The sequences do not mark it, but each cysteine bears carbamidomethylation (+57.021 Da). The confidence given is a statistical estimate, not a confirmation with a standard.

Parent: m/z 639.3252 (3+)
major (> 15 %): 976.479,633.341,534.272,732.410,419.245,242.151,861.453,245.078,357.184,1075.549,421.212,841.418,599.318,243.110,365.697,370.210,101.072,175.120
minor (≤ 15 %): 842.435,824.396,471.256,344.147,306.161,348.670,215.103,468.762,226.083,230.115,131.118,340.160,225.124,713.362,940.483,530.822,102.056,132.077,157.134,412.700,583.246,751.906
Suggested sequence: LQQTQNQVDEVVDIMR (prob. 90%)
Modifications: none
Calculated monoisotopic mass: 1914.9469 Da
Precursor mass error: +3.6 ppm
Backbone bonds with an ion: 14 of 15
Measured neutral mass: 1914.954 Da
Peak annotations: 101.072 is imm. Q, 102.056 is imm. E, 175.120 is y1, 215.103 is int(VD), 225.124 is b2-17, 230.115 is int(QT), 242.151 is b2, 243.110 is int(QN), 245.078 is int(DE), 306.161 is y2, 344.147 is int(VDE), 370.210 is b3, 419.245 is y3, 471.256 is b4, 534.272 is y4, 599.318 is b5, 633.341 is y5, 713.362 is b6, 732.410 is y6, 824.396 is b7-17, 841.418 is b7, 861.453 is y7, 940.483 is b8, 976.479 is y8, 1075.549 is y9

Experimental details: Derived from Homo sapiens. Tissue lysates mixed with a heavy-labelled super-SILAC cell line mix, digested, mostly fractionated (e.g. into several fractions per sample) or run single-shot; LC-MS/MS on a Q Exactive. Proteolytic enzyme: trypsin. How were the ions fragmented? By HCD.